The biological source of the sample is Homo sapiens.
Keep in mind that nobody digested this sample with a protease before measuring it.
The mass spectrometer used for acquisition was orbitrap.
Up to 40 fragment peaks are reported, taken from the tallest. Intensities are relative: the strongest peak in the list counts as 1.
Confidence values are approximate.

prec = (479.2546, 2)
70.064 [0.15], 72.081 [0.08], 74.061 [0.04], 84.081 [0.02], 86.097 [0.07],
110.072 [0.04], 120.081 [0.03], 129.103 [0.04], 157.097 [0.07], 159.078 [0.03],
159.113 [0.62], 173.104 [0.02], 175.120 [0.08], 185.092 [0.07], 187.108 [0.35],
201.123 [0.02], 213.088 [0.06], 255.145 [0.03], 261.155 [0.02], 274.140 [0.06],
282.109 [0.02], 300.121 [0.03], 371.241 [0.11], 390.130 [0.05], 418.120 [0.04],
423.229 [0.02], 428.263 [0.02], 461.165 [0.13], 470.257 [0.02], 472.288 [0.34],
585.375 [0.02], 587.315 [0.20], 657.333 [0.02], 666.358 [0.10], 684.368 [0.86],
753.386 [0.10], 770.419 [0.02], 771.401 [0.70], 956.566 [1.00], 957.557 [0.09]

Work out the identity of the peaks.
y1	175.120
y3	371.241
y4	472.288
y5	587.315
y6	684.368
y7	771.401
b2	187.108
b3	274.140
y6-H2O	666.358
y7-H2O	753.386
a2	159.113
int. SP-CO	157.097
int. SP	185.092
int. PD	213.088
int. SPD-H2O	282.109
int. SPD	300.121
imm. P	70.064
imm. V	72.081
imm. T	74.061

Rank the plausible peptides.
SVSPDTPVR
Probability: 0.99